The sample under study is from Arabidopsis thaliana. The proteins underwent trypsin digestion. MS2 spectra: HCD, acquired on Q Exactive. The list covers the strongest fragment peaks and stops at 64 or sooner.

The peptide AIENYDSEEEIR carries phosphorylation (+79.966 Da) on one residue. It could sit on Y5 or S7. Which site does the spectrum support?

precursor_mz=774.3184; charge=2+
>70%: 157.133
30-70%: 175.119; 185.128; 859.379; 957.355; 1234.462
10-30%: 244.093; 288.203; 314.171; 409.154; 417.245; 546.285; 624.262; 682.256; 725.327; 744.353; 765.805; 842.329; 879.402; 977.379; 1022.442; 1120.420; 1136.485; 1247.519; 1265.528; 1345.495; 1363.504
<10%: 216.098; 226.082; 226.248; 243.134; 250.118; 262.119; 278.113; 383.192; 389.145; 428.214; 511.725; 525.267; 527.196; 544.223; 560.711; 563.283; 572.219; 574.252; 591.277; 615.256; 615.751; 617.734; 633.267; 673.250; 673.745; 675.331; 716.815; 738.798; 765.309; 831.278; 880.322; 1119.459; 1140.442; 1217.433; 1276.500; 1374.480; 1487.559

So it is S7: AIENYDS[+79.9663]EEEIR. A fit to b5 at 591.277, y6 at 842.329 and y7 at 957.355 is obtained with S7 and not with Y5.

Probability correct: 0.99
What each peak is: 157.133 -> a2, 175.119 -> y1, 185.128 -> b2, 216.098 -> internal EN-CO, 226.082 -> internal EN-H2O, 243.134 -> internal IE, 244.093 -> internal EN, 250.118 -> internal NY-CO, 278.113 -> internal NY, 288.203 -> y2, 314.171 -> b3, 417.245 -> y3, 428.214 -> b4, 511.725 -> y8-H3PO4^2, 546.285 -> y4, 560.711 -> y8^2, 563.283 -> a5, 574.252 -> b5-NH3, 591.277 -> b5, 617.734 -> y9^2, 633.267 -> y10-H3PO4^2, 673.250 -> y10-H2O^2, 673.745 -> y10-NH3^2, 675.331 -> y5, 682.256 -> y10^2, 725.327 -> prec-H3PO4^2, 738.798 -> y11^2, 744.353 -> y6-H3PO4, 765.309 -> prec-H2O^2, 765.805 -> prec-NH3^2, 842.329 -> y6, 859.379 -> y7-H3PO4, 957.355 -> y7, 1022.442 -> y8-H3PO4, 1120.420 -> y8, 1136.485 -> y9-H3PO4, 1217.433 -> y9-NH3, 1234.462 -> y9, 1265.528 -> y10-H3PO4, 1345.495 -> y10-H2O, 1363.504 -> y10